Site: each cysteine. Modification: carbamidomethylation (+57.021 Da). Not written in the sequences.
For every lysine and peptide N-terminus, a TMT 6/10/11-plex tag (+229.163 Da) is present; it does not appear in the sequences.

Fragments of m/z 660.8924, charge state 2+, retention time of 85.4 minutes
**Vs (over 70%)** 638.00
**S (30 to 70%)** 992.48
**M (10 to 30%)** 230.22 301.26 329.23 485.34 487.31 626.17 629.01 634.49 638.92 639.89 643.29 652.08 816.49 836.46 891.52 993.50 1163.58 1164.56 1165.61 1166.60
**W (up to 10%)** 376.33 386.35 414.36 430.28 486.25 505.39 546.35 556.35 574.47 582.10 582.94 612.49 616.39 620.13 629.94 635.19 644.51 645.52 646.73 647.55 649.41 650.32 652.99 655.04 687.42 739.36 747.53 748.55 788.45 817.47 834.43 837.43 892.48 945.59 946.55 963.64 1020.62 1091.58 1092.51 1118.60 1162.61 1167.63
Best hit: VTGSLET(fo)K [strong, 90%]
Modified residues: formylation on T7
Formula: C52[13C]8H103N11[15N]2O19
Monoisotopic mass: 1319.7702 Da
Mass error: +0.0 ppm
Intensity explained: 33%
Bond coverage: 7 of 7
Protein: Non-selective voltage-gated ion channel VDAC1 (VDAC1, P21796)
Organism: Homo sapiens
Neutral mass: 1319.770 Da
Peak identities:
* 301.26 = a1
* 329.23 = b1
* 376.33 = y1
* 430.28 = b2
* 487.31 = b3
* 505.39 = y2
* 546.35 = a4
* 556.35 = b4-H2O
* 574.47 = b4
* 616.39 = y3-H2O
* 634.49 = y3
* 652.08 = p-H2O²⁺
* 687.42 = b5
* 747.53 = y4
* 748.55 = y4 iso1
* 788.45 = a6
* 816.49 = b6
* 834.43 = y5
* 891.52 = y6
* 892.48 = y6 iso1
* 945.59 = b7
* 992.48 = y7
* 993.50 = y7 iso1

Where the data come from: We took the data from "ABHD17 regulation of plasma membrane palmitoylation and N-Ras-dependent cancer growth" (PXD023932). The material is from Homo sapiens. The sample: strain: OCI-AML3; material: cells. Proteolysis was carried out with trypsin. The experiment used CID for fragmentation. The fragment scans are low resolution (about ±0.5 m/z).